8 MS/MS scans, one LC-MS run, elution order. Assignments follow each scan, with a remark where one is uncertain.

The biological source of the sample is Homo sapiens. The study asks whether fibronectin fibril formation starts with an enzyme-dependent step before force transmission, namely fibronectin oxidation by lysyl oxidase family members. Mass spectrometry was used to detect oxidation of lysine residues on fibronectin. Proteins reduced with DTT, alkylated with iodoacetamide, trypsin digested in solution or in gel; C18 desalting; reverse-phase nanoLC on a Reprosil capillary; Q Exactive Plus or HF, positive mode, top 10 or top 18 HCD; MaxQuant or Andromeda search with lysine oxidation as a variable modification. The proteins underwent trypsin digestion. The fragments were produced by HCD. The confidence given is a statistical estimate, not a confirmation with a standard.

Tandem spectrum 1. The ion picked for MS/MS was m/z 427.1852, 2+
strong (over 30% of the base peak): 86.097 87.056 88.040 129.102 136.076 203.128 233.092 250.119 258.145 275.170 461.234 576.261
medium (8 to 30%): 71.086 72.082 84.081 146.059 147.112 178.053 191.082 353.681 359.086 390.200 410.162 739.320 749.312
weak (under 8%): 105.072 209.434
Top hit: NYDADQK
Probability correct: 99%
Modified residues: none; Formula: C35H52N10O15; Termini: one end was not made by the enzyme
Matched peaks:
y1 +K 147.112
y2 +Q 275.170
y3 +D 390.200
y4 +A 461.234
y5 +D 576.261
y6 +Y 739.320
y1-H2O 129.102
y2-NH3 258.145
a1 87.056
a2 250.119
immonium K-NH3 84.081
immonium D 88.040
immonium Y 136.076

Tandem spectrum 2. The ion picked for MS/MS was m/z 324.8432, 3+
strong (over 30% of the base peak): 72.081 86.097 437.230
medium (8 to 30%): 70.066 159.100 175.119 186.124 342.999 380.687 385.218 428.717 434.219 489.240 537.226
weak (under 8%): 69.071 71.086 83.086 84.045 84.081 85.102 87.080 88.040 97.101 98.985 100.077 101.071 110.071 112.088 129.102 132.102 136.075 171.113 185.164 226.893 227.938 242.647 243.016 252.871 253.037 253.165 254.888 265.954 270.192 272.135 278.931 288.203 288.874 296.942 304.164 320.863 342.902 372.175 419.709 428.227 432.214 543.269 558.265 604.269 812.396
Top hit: VLRDGQER
Probability correct: 90%
Modified residues: none; Formula: C39H69N15O14; Termini: one end was not made by the enzyme
Matched peaks:
y1 +R 175.119
y2 +E 304.164
y4 +GQ 489.240
y5 +D 604.269
y6 2+ +R 380.687
y7 2+ +L 437.230
b4 2+ 242.647
y6-NH3 2+ 372.175
y7-H2O 2+ 428.227
y7-NH3 2+ 428.717
a2 185.164
internal LR 270.192
internal RD 272.135
internal LRD 385.218
immonium V 72.081
immonium E-H2O 84.045
immonium L/I 86.097
immonium D 88.040
immonium Q 101.071
immonium R-NH3 112.088

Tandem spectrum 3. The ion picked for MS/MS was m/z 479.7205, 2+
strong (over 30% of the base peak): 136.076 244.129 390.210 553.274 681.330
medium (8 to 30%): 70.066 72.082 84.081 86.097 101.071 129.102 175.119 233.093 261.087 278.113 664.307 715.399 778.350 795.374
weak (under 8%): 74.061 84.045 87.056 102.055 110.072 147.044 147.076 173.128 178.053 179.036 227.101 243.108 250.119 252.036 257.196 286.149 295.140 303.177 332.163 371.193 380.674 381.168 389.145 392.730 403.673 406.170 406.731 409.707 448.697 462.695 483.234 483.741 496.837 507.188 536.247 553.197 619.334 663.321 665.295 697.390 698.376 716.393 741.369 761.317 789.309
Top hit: YNQYSQR
Probability correct: 99%
Modified residues: none; Formula: C41H59N13O14; Termini: one end was not made by the enzyme
Matched peaks:
y1 +R 175.119
y2 +Q 303.177
y3 +S 390.210
y4 +Y 553.274
y5 +Q 681.330
y6 +N 795.374
b2 +YN 278.113
b3 +Q 406.170
y2-NH3 286.149
y4-NH3 536.247
y5-H2O 663.321
y5-NH3 664.307
y5-H2O 2+ 332.163
y6-NH3 778.350
b2-NH3 261.087
b3-NH3 389.145
a2 250.119
internal NQ 243.108
immonium Q-NH3 84.045
immonium N 87.056
immonium Q 101.071
immonium Y 136.076

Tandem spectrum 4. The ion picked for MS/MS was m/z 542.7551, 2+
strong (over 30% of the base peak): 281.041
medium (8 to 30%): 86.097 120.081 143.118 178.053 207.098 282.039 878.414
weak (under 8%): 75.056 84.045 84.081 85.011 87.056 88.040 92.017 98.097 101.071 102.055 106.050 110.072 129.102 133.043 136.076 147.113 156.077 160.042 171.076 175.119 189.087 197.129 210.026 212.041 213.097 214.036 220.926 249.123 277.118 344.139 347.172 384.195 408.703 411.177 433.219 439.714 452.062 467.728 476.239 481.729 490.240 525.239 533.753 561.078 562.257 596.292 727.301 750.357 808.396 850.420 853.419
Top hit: FERYPGQTS
Probability correct: 99%
Modified residues: none; Formula: C48H69N13O16; Termini: one end was not made by the enzyme
Matched peaks:
y1 +S 106.050
y2 +T 207.098
y7 808.396
b2 +FE 277.118
b3 +R 433.219
b4 +Y 596.292
b5 2+ +P 347.172
b6 +G 750.357
b7 +Q 878.414
b7 2+ 439.714
b8 2+ +T 490.240
y1-H2O 88.040
y2-H2O 189.087
b8-NH3 2+ 481.729
a2 249.123
a7 850.420
prec-H2O 2+ 533.753
immonium E-H2O 84.045
immonium Q 101.071
immonium E 102.055
immonium F 120.081
immonium Y 136.076

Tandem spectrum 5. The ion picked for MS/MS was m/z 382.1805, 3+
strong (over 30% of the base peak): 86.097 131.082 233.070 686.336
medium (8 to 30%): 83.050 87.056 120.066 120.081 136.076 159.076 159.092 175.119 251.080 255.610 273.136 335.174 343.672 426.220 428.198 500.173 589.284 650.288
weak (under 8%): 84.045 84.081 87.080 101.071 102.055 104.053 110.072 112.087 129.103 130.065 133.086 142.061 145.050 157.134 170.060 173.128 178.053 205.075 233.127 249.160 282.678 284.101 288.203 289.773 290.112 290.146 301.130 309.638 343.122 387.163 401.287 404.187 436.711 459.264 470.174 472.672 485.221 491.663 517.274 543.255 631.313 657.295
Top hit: SANWPYGH[Carbamidomethyl]R
Probability correct: 75%
Matched peaks:
y1 +R 175.119
y3 +GH[Carbamidomethyl] 426.220
y4 +Y 589.284
y5 +P 686.336
y5 2+ 343.672
y6 2+ +W 436.711
b2 +SA 159.076
y6-NH3 2+ 428.198
y7-NH3 2+ 485.221
a2 131.082
immonium N 87.056
immonium H 110.072
immonium R-NH3 112.087
immonium Y 136.076
immonium W 159.092

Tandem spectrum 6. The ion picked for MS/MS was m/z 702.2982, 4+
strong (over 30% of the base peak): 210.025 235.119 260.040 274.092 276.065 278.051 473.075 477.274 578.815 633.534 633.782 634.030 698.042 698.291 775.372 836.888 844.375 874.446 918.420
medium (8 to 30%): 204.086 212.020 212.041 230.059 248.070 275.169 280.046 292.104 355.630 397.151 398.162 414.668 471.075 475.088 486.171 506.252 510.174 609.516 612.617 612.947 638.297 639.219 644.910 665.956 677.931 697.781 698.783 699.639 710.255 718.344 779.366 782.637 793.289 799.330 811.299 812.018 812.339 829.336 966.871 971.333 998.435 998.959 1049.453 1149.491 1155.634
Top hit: C[Carbamidomethyl]DPHEATC[Carbamidomethyl]YDD[Dehydrated]GKTYHVGEQWQK
Probability correct: 70%
Other possibilities: C[Carbamidomethyl]DPHEATC[Carbamidomethyl]YD[Dehydrated]DGKTYHVGEQWQK, probability 10%; C[Carbamidomethyl]DPHEATC[Carbamidomethyl]YDDGKT[Dehydrated]YHVGEQWQK, probability 5%
Too few site-determining ions to place the modification firmly.
Matched peaks, taking the likeliest candidate:
y2 +QK 275.169
y5 +EQW 718.344
y6 +G 775.372
y7 +V 874.446
y8 2+ +H 506.252
y10 2+ +TY 638.297
y13 2+ +D[Dehydrated]GK 779.366
y14 2+ +D 836.888
y15 2+ +Y 918.420
y15 3+ 612.617
y16 2+ +C[Carbamidomethyl] 998.435
y16 3+ 665.956
y17 3+ +T 699.639
y20 3+ +HEA 812.018
y21 3+ +P 844.375
y21 4+ 633.534
b2 +C[Carbamidomethyl]D 276.065
b4 +PH 510.174
b5 +E 639.219
b6 +A 710.255
b6 2+ 355.630
b7 +T 811.299
b8 +C[Carbamidomethyl] 971.333
b8 2+ 486.171
b16 2+ 966.871
b16 3+ 644.910
b17 3+ +V 677.931
b20 3+ +GEQ 782.637
b7-H2O 793.289
b7-H2O 2+ 397.151
a2 248.070
prec-H2O 4+ 697.781
prec-NH3 4+ 698.042
internal PH 235.119
y15 3+ iso1 612.947
y21 4+ iso1 633.782
y21 4+ iso2 634.030
prec-NH3 4+ iso1 698.291

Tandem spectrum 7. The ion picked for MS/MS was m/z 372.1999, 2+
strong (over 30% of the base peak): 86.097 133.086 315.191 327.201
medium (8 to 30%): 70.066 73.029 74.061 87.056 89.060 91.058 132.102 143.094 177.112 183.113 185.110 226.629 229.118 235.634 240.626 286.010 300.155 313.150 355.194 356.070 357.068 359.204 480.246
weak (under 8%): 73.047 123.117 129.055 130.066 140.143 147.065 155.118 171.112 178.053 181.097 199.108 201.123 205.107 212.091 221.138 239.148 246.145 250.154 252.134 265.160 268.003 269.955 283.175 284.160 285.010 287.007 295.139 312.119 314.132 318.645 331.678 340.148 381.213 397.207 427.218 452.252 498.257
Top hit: LDAPTNL
Probability correct: 95%
Modified residues: none; Formula: C32H54N8O12; Termini: one end was not made by the enzyme
Matched peaks:
y1 +L 132.102
y2 +N 246.145
b2 +LD 229.118
b3 +A 300.155
b4 +P 397.207
b5 +T 498.257
y4-NH3 427.218
b5-H2O 480.246
a2 201.123
internal PTN-H2O 295.139
internal PTN 313.150
immonium P 70.066
immonium T 74.061
immonium L/I 86.097
immonium N 87.056

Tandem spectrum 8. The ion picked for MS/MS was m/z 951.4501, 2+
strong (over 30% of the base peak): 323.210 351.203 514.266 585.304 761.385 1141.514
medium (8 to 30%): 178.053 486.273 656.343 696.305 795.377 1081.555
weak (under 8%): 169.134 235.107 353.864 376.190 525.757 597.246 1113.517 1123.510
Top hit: C[Carbamidomethyl]PGGGPAVVSC[Carbamidomethyl]VPGPVYAAS
Probability correct: 60%
Matched peaks:
y8 761.385
b7 597.246
b8 +V 696.305
b9 +V 795.377
b12 +SC[Carbamidomethyl]V 1141.514
b12-H2O 1123.510
a12 1113.517
internal YA 235.107
internal VPGP 351.203
internal PGPVY 514.266
internal PGPVYA 585.304